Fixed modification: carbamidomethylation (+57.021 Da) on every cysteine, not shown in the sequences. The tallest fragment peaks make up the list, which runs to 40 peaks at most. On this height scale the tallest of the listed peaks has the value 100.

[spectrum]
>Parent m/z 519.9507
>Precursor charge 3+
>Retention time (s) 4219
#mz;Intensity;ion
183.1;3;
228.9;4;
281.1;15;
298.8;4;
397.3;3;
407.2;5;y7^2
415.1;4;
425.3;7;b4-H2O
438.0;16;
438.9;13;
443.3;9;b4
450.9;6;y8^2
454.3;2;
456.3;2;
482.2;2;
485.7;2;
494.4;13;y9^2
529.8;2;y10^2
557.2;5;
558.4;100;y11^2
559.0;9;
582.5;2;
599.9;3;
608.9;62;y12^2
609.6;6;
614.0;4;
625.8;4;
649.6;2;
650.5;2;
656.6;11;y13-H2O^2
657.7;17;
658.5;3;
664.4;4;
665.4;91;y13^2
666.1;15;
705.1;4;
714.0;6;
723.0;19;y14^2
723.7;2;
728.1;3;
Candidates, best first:
- LDLTGASSTNVPARR - almost certain
Monoisotopic mass: 1556.8271 Da
Matched intensity: 67%
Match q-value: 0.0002

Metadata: The sample material stems from Bos taurus. The protease here was trypsin. The instrument was LTQ Orbitrap, and the fragmentation method was CID. Expect fragment mass errors of up to 0.5 m/z.